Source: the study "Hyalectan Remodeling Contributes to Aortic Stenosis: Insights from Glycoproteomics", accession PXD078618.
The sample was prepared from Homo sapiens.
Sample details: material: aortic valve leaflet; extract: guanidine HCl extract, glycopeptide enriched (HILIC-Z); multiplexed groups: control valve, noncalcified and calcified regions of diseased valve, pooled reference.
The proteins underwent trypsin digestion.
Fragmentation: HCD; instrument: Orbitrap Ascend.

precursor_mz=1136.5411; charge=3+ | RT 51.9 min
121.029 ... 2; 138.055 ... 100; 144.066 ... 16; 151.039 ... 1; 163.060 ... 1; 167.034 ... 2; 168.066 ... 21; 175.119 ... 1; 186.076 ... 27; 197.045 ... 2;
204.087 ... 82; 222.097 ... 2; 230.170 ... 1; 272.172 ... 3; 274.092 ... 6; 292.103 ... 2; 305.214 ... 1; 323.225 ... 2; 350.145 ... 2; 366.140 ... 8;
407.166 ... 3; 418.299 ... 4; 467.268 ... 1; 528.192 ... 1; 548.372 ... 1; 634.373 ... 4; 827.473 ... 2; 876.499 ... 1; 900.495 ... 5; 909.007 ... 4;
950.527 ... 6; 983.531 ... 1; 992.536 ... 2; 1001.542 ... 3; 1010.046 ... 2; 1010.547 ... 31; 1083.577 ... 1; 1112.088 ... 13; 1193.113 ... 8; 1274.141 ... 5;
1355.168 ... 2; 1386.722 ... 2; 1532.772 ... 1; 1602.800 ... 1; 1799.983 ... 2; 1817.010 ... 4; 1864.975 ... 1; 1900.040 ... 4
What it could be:
- [+304.2071]-ITDIENGSLANIPR plus an N-glycan near 1591 Da; its composition is open (strong, 90%)
Neutral mass: 3406.601 Da
Assigned peaks: 175.119 -> y1, 272.172 -> y2, 827.473 -> y8, 418.299 -> b1, 634.373 -> b3, 876.499 -> b5, 138.055 -> HexNAc fragment, 144.066 -> HexNAc fragment, 168.066 -> HexNAc-2H2O, 186.076 -> HexNAc-H2O, 204.087 -> HexNAc, 366.140 -> HexHexNAc, 528.192 -> Hex2HexNAc, 909.007 -> Y0(2+), 1010.547 -> Y1(2+), 1083.577 -> Y1+Fuc(2+), 1112.088 -> Y2(2+), 1193.113 -> Y3(2+), 1274.141 -> Y4(2+), 1355.168 -> Y5(2+), 1817.010 -> Y0, 305.214 -> intact tag